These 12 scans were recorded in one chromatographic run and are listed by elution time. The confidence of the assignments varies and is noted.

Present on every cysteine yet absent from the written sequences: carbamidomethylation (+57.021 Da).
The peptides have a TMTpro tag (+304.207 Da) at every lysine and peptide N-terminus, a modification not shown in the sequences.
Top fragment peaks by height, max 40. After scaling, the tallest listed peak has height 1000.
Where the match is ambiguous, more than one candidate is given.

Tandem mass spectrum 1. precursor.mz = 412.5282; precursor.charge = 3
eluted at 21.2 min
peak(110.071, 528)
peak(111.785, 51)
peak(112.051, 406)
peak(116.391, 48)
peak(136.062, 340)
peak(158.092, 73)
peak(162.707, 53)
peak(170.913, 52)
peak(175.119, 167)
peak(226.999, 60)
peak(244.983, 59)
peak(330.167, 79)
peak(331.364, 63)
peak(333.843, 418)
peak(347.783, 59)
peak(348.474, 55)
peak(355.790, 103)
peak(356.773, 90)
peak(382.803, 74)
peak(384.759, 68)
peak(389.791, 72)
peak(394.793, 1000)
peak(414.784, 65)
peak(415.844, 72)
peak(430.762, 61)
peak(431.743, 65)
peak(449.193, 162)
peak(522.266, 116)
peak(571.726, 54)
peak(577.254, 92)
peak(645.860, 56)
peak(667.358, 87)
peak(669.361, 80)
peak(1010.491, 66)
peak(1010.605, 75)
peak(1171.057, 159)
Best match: CGHQGCGR, probability 70%
Observed mass: 1234.563 Da
Fragment assignments: 110.071 immonium H; 175.119 y1; 449.193 y4; 522.266 b2; 577.254 y5; 330.167 b3 2+; 158.092 y1-NH3

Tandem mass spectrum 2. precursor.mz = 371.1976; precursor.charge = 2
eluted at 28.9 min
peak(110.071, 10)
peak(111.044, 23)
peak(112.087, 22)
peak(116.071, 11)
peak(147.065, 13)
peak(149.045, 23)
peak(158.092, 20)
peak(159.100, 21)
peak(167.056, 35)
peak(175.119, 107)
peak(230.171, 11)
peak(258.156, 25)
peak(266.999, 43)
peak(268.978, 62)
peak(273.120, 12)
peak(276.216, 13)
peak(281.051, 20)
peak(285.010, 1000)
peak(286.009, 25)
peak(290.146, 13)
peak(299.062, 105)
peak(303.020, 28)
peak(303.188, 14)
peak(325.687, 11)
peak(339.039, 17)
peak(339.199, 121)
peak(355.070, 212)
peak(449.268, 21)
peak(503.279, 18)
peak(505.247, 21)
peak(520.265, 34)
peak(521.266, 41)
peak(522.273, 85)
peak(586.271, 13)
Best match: not identified
Observed mass: 740.381 Da

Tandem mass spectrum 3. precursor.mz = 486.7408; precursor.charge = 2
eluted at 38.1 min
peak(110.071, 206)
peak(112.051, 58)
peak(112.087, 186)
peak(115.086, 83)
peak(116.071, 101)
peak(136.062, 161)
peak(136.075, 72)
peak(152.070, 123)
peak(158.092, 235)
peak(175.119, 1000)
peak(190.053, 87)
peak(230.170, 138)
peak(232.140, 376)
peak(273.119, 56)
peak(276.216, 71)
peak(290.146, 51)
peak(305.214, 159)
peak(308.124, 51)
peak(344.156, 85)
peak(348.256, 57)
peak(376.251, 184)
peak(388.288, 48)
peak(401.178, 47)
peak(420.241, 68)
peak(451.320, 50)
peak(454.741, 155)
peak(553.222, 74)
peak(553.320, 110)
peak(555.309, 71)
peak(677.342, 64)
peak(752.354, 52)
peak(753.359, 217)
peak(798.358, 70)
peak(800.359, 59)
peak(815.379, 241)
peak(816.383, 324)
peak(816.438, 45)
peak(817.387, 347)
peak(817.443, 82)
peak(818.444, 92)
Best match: unassigned
Observed mass: 971.467 Da

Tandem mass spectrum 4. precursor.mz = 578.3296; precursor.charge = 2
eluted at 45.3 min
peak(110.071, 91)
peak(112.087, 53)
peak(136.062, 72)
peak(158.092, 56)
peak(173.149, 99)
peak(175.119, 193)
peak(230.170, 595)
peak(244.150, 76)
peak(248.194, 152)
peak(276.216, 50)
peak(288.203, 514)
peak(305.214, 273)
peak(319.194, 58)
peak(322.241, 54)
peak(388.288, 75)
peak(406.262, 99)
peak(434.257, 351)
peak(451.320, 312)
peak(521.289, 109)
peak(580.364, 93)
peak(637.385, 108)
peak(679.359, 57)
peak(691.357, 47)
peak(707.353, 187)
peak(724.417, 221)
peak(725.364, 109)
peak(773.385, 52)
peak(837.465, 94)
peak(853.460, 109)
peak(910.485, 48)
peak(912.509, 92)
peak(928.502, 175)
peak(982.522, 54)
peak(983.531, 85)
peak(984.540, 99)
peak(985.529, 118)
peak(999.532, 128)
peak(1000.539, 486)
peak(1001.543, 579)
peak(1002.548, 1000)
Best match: no peptide assigned
Observed mass: 1154.645 Da

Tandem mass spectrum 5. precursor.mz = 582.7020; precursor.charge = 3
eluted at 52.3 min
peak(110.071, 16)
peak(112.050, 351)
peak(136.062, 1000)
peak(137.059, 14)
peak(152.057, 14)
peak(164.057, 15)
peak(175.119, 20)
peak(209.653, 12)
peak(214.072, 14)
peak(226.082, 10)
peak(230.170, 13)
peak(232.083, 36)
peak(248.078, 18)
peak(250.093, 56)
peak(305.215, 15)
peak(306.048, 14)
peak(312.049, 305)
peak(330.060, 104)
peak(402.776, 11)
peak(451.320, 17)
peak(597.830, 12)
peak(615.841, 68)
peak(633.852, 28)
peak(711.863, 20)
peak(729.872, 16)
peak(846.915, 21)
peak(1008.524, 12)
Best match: none found
Observed mass: 1745.084 Da

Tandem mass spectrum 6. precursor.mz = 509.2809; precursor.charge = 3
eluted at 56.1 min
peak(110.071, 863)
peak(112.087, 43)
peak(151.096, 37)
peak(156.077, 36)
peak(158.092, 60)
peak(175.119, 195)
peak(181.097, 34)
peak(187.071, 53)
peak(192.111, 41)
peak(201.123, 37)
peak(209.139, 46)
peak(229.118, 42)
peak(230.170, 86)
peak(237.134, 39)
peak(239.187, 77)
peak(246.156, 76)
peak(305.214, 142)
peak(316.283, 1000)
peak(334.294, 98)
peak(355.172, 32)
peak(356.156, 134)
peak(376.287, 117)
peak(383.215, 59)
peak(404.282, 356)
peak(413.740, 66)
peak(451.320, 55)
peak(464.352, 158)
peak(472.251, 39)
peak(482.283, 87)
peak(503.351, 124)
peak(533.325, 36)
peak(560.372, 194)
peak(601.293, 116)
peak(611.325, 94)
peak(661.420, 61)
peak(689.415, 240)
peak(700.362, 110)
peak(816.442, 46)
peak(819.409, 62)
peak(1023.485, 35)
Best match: VEREQEYIR, probability 35%
Observed mass: 1524.821 Da
Fragment assignments: 404.282 b1; 689.415 b3; 175.119 y1; 305.214 cleaved tag; 376.287 a1; 819.409 y6-H2O; 661.420 a3; 158.092 y1-NH3; 112.087 immonium R-NH3; 533.325 b2

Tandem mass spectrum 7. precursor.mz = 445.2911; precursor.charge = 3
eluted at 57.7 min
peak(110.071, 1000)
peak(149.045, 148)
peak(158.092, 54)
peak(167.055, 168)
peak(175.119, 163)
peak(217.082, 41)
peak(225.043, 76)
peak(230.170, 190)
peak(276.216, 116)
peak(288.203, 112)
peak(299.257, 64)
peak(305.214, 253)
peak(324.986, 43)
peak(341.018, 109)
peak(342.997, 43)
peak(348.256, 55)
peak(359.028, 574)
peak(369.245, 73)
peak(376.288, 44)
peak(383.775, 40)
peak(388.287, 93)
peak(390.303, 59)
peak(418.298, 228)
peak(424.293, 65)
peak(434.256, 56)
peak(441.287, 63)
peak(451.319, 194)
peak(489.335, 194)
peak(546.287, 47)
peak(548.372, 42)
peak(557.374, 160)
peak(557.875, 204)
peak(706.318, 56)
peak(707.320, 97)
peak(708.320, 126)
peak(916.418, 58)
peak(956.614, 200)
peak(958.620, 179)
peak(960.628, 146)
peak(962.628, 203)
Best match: not identified
Observed mass: 1332.851 Da

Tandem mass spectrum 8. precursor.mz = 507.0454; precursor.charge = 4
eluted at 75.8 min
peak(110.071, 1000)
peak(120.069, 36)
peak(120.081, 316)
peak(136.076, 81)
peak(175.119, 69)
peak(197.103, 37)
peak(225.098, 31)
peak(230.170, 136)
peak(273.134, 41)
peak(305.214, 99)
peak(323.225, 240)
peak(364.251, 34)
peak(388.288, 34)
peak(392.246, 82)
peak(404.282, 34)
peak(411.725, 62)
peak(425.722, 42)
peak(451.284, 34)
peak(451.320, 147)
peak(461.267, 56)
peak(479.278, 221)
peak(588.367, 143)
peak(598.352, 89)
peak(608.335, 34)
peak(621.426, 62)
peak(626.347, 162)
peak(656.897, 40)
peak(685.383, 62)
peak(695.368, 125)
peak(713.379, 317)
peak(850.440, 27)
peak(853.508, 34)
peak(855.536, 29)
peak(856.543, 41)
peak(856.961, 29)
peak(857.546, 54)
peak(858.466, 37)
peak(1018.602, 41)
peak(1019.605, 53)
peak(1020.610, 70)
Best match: SSPRGLGEPFEIK, probability 45%
Observed mass: 2024.152 Da
Fragment assignments: 120.081 immonium F; 479.278 b2; 451.320 y1; 305.214 cleaved tag; 392.246 b1; 461.267 b2-H2O; 364.251 a1; 451.284 a2

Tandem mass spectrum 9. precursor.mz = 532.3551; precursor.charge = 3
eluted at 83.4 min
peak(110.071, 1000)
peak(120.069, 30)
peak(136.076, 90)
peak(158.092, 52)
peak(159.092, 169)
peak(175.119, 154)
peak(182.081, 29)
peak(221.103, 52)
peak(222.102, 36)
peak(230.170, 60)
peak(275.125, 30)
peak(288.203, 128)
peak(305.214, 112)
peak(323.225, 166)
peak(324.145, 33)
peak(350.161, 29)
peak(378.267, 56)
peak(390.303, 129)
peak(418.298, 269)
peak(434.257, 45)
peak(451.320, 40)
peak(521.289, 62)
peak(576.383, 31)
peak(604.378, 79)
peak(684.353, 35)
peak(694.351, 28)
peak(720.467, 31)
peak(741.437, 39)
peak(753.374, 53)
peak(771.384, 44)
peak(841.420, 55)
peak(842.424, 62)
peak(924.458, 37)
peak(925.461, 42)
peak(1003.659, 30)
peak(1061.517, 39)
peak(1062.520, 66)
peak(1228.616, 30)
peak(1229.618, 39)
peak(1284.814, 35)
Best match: no confident match
Observed mass: 1594.043 Da

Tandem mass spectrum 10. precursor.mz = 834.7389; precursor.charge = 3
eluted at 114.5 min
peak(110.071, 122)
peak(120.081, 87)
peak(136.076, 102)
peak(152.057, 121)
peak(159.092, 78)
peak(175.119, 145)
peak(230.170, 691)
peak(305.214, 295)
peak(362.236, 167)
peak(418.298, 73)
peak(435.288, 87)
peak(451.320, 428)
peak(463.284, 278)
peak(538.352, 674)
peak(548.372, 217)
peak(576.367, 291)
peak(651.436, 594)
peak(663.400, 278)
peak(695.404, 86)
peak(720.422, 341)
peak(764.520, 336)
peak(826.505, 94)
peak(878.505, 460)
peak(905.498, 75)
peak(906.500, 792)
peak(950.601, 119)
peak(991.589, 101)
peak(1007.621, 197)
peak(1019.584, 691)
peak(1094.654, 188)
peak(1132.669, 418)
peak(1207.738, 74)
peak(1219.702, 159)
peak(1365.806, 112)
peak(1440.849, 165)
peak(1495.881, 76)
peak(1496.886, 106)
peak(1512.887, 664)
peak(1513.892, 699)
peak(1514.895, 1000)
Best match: not identified
Observed mass: 2501.195 Da
Part of the spectrum fits: GTLSGWILSK [z=2] - 451.320 y1; 463.284 b2; 538.352 y2; 576.367 b3; 651.436 y3; 663.400 b4; 720.422 b5; 764.520 y4; 906.500 b6; 950.601 y5; 1007.621 y6; 1019.584 b7; 1094.654 y7; 1132.669 b8; 1207.738 y8; 1219.702 b9

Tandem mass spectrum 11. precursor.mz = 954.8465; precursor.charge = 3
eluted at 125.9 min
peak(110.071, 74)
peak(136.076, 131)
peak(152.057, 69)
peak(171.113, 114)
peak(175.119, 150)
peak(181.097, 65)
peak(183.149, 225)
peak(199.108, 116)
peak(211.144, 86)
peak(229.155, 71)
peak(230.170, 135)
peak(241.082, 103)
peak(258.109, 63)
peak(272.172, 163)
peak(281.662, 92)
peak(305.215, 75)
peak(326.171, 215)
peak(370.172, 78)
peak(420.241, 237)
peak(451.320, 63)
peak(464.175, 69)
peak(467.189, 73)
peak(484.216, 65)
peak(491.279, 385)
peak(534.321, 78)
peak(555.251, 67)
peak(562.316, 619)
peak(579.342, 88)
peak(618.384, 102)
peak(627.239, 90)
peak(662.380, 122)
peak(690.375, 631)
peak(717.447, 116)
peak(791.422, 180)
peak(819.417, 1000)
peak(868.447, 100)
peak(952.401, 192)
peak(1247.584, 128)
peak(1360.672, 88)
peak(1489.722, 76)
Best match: not identified
Observed mass: 2861.518 Da

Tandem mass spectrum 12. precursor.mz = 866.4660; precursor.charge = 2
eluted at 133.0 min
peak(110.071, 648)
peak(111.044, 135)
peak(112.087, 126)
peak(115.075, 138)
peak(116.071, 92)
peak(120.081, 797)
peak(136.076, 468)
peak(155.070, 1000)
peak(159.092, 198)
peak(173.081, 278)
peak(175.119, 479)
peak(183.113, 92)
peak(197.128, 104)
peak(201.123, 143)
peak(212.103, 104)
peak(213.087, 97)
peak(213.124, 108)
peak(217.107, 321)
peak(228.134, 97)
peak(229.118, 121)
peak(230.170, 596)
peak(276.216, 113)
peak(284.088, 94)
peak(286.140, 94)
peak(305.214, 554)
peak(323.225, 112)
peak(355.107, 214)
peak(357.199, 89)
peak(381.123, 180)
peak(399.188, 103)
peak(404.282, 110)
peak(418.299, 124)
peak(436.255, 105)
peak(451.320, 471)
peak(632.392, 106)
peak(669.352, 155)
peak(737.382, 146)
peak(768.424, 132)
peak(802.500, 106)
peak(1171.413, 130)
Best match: unknown
Observed mass: 1730.917 Da

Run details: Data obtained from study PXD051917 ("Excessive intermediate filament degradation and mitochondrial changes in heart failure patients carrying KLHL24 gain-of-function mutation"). The sample analysed here came from Homo sapiens. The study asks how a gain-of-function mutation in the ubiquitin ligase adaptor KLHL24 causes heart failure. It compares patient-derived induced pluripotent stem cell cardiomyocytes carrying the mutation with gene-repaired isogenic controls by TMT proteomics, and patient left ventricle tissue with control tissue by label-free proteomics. The digesting enzyme was trypsin. Instrument used: Orbitrap Exploris 480. Fragmentation used: HCD.